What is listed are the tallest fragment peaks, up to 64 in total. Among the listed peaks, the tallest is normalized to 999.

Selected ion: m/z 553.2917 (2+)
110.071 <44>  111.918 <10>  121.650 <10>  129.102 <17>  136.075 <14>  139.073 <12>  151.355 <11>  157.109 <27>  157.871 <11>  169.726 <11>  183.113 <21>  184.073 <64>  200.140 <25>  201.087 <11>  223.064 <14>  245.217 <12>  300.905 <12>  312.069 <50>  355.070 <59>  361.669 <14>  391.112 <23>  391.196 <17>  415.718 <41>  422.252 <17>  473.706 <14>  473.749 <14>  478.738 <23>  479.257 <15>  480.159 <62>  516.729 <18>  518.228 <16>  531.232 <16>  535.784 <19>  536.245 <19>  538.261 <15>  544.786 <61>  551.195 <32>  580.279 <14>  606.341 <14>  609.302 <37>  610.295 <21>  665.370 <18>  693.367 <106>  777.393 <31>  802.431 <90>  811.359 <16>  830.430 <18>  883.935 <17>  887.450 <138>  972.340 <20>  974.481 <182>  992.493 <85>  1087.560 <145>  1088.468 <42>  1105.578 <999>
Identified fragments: imm H (110.071); b8^2 (415.718); b4 (422.252); b10-H2O^2 (478.738); b6 (606.341); a7 (665.370); b7 (693.367); a8 (802.431); b8 (830.430); b9 (887.450); b10 (974.481); parent (1105.578)
Proposed sequence: RPPAPSSHGSL
Estimated probability: 99%
Modified residues: none | Theoretical neutral mass: 1104.5676 Da | Cleavages seen: 6 of 10 | Organism: Homo sapiens | Stretches of unproven order: R1-A4, P5-S6

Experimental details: The sample under study is from Homo sapiens. The sample: material: primary tumor tissue (colon); clinical group: colorectal adenocarcinoma; extract: HLA class I peptides (W6/32 immunoprecipitation). Sample preparation did not include digestion with a protease. Spectra were acquired on Orbitrap Ascend.